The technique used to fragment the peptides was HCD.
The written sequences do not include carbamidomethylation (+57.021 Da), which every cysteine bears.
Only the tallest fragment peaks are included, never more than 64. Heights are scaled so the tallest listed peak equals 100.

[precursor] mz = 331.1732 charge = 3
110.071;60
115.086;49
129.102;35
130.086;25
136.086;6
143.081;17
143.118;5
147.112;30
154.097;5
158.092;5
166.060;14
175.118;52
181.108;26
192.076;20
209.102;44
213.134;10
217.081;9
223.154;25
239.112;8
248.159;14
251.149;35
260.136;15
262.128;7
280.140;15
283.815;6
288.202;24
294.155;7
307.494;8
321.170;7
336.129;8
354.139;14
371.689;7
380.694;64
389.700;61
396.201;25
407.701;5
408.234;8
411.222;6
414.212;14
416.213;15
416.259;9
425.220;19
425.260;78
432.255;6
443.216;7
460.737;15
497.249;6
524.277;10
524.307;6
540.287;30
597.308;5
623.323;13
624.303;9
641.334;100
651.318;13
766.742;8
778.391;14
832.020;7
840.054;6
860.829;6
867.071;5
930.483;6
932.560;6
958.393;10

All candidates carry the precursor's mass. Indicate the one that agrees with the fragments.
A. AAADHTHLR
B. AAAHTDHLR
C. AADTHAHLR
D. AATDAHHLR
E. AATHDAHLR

(B)

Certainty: confident
Interpreted peaks: 175.12 = y1, 288.20 = y2, 425.26 = y3, 213.13 = y3 2+, 540.29 = y4, 641.33 = y5, 321.17 = y5 2+, 778.39 = y6, 389.70 = y6 2+, 260.14 = y6 3+, 425.22 = y7 2+, 283.82 = y7 3+, 460.74 = y8 2+, 307.49 = y8 3+, 143.08 = b2, 158.09 = y1-NH3, 408.23 = y3-NH3, 623.32 = y5-H2O, 624.30 = y5-NH3, 380.69 = y6-H2O 2+, 416.21 = y7-H2O 2+, 115.09 = a2, 181.11 = int(AH-CO), 209.10 = int(AH), 217.08 = int(TD), 223.15 = int(HL-CO), 239.11 = int(HT), 251.15 = int(HL), 280.14 = int(AAH), 336.13 = int(HTD-H2O), 354.14 = int(HTD), 110.07 = Imm-H